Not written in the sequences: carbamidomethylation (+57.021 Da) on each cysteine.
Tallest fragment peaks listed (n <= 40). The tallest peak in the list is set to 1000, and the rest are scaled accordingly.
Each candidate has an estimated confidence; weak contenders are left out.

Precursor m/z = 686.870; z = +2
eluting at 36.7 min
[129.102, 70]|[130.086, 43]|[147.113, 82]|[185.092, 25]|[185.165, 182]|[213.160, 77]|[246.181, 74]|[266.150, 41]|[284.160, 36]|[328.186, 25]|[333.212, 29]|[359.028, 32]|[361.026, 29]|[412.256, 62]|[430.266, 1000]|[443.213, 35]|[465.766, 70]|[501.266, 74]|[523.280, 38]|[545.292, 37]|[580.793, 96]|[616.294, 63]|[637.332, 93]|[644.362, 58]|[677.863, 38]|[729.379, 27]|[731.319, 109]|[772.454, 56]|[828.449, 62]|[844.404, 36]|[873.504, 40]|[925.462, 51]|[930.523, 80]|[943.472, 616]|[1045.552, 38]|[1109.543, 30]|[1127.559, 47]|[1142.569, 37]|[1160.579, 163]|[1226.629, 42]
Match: VLDN(+0.98)GTKVDPSVK, firm, 99%
Modifications: deamidation on N4
Calculated monoisotopic mass: 1371.7246 Da
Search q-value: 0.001
Ion assignments: {"430.266": "y4", "943.472": "b9", "185.165": "a2", "1160.579": "y11", "580.793": "y11(2+)", "637.332": "y12(2+)", "147.113": "y1", "930.523": "y9", "213.160": "b2", "246.181": "y2", "129.102": "y1-18", "465.766": "y9(2+)", "412.256": "y4-18", "828.449": "b8", "644.362": "y6", "772.454": "y7", "925.462": "b9-18", "1127.559": "b11", "130.086": "y1-17", "1226.629": "b12", "266.150": "internal-PSV-18", "873.504": "y8", "677.863": "precursor-18(2+)", "523.280": "y10(2+)", "1045.552": "y10", "1142.569": "y11-18", "545.292": "y5", "284.160": "internal-PSV", "443.213": "b4", "1109.543": "b11-18", "333.212": "y3", "729.379": "b7", "328.186": "b3", "185.092": "internal-PS"}

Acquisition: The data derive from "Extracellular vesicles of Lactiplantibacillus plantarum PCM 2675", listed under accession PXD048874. Experimental condition: organism: Lactiplantibacillus plantarum; strain: PCM 2675; material: extracellular vesicles; medium: MRS agar. For digestion, trypsin was used. The peptides were measured on Q Exactive HF.